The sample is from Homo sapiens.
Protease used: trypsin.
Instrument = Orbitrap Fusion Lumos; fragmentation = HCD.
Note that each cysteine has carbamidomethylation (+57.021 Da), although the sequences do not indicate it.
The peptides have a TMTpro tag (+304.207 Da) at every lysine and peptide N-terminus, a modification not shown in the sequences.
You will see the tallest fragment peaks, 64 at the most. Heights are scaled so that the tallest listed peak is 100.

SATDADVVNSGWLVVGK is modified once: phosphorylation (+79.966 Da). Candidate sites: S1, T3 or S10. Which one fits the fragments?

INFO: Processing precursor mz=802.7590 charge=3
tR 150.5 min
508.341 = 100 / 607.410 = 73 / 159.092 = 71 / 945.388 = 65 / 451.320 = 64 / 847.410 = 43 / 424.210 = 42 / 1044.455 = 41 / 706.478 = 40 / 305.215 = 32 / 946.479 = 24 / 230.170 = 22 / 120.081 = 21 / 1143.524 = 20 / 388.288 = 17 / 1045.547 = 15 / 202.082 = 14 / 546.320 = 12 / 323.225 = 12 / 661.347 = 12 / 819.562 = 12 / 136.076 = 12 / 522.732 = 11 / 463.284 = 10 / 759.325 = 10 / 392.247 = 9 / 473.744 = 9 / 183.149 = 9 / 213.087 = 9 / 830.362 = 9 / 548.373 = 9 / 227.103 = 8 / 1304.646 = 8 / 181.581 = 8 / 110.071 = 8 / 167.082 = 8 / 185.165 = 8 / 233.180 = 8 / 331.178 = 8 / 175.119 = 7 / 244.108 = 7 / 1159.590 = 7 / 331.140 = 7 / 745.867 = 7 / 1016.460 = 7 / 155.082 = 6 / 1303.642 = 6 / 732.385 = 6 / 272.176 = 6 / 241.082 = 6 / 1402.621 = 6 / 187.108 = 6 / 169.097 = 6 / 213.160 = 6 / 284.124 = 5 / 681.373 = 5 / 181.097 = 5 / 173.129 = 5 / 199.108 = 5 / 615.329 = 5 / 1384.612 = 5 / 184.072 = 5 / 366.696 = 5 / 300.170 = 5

The position is T3, as in SAT[+79.9663]DADVVNSGWLVVGK. b1 at 392.247 and b2 at 463.284: consistent with T3, not with S1. The assignment to T3 agrees with b6 at 945.388, b7 at 1044.455 and b8 at 1143.524, while the assignment to S10 does not.

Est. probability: 0.99
Peak identities: y2 = 508.341, y3 = 607.410, immonium W = 159.092, b6 = 945.388, y1 = 451.320, b6-H3PO4 = 847.410, b7 = 1044.455, y4 = 706.478, whole tag = 305.215, b7-H3PO4 = 946.479, b8 = 1143.524, b8-H3PO4 = 1045.547, internal-NS = 202.082, b3-H3PO4 = 546.320, b4-H3PO4 = 661.347, y5 = 819.562, b2 = 463.284, b4 = 759.325, b1 = 392.247, b5 = 830.362, b11-H3PO4 iso1 = 1304.646, internal-LV-CO = 185.165, internal-GW = 244.108, b9-H3PO4 = 1159.590, internal-SGW = 331.140, a7 = 1016.460, b11-H3PO4 = 1303.642, b5-H3PO4 = 732.385, internal-WL-CO = 272.176, internal-LV = 213.160, internal-NS-H2O = 184.072, internal-WL = 300.170